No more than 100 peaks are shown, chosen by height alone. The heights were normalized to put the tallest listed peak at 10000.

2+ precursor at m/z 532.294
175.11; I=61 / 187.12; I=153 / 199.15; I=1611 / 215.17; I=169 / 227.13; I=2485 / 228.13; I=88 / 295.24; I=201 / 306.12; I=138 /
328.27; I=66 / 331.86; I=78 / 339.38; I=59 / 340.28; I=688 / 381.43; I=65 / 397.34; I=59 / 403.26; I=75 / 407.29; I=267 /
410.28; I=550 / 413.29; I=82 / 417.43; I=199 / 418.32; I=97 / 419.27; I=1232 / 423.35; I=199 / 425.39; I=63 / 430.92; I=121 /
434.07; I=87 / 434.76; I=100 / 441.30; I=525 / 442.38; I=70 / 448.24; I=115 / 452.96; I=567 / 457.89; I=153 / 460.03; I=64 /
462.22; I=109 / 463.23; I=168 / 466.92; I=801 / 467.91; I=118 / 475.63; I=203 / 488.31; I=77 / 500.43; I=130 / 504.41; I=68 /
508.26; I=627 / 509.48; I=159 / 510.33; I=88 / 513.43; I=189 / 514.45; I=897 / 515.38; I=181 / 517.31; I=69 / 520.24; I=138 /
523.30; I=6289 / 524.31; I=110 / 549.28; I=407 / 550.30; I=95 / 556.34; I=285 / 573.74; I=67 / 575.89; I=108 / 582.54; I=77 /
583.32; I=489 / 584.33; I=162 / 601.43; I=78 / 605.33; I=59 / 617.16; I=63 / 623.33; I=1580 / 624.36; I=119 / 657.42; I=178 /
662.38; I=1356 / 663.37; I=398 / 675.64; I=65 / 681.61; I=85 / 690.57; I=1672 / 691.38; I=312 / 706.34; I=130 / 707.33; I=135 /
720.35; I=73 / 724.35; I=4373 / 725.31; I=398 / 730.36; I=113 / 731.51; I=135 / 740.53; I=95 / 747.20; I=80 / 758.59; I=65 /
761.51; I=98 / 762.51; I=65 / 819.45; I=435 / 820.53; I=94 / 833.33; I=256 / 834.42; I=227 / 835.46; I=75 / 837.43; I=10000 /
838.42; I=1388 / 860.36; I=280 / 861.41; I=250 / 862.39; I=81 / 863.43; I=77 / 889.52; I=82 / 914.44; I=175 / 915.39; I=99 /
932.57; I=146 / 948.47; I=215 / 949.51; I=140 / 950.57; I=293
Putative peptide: LLLTDTTMR
ID confidence: 99%
Modifications: none | Intensity explained: 70% | Bonds covered: 6 of 8 | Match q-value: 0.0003 | Protein: Pyruvate carboxylase (pycA, Q18CA4) | Protein positions: 531-539 | Species: Clostridioides difficile | Observed mass: 1062.573 Da
Peak annotations: y_7 = 837.43; precursor-H2O²⁺ = 523.30; y_6 = 724.35; b_2 = 227.13; a_2 = 199.15; y_5 = 623.33; y_7 iso1 = 838.42; y_7²⁺ = 419.27; y_8-H2O²⁺ = 466.92; b_3 = 340.28; y_4 = 508.26; y_7-H2O²⁺ = 410.28; b_4 = 441.30; y_7-H2O = 819.45; y_6 iso1 = 725.31; y_8 = 950.57; b_5 = 556.34; y_3 = 407.29; y_5 iso1 = 624.36; y_7-H2O iso1 = 820.53; b_4 iso1 = 442.38

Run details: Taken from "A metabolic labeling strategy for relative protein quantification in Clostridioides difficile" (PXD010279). Taxonomy: Clostridioides difficile 630. Conditions of this sample: strain: 630Δerm; material: cells; extract: cytosolic protein fraction; medium: brain heart infusion (BHI) complex medium; time: late exponential phase; internal standard: 15N-labelled cells grown on 15N-CDCM. Digested with trypsin. The measurements used LTQ Orbitrap Velos as the mass spectrometer and CID for fragmentation. Fragment m/z values are accurate only to about 0.5.